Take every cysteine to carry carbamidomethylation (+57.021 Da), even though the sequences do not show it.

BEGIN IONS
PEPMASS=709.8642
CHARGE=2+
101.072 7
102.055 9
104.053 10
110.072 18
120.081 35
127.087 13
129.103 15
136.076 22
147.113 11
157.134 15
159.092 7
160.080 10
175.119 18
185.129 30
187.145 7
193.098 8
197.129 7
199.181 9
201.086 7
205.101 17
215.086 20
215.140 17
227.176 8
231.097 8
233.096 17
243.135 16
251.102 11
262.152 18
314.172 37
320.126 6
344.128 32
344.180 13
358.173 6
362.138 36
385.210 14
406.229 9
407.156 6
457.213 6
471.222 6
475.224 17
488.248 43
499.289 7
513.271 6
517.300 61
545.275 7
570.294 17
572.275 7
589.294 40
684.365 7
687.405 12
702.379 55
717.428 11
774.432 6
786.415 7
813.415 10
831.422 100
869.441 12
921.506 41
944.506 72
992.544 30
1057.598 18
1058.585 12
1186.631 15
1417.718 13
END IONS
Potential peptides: {"MTELLELTPESR": 0.99}
PTMs: none | Monoisotopic mass: 1417.7123 Da | Precursor mass error: +1.1 ppm | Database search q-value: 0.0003 | Taxon: Enterobacter cloacae
Peak labels: Imm-E 102.06 | Imm-M 104.05 | y1 175.12 | int(LT-CO) 187.15 | int(LT-H2O) 197.13 | int(LL-CO) 199.18 | a2 205.10 | b2-H2O 215.09 | int(LT) 215.14 | int(LL) 227.18 | int(TE) 231.10 | b2 233.10 | int(EL) 243.14 | y2 262.15 | b3-H2O 344.13 | int(TEL) 344.18 | b3 362.14 | b4-H2O 457.21 | y4-NH3 471.22 | b4 475.22 | y4 488.25 | b5-H2O 570.29 | y5 589.29 | y6-H2O 684.37 | y6 702.38 | y7-H2O 813.42 | y7 831.42 | y8 944.51 | y9 1057.60 | y10 1186.63

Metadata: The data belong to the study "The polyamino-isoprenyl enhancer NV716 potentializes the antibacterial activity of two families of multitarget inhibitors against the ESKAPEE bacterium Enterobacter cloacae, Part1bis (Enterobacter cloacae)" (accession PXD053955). Sampled organism(s): Enterobacter cloacae. Sample details: strain: ATCC 23355; material: cell lysate; extract: streptavidin enrichment of click-labelled proteins. enzyme=trypsin. Mass spectrometer: Q Exactive Plus. Fragments with a clear isotope pattern were recalculated as singly charged ions.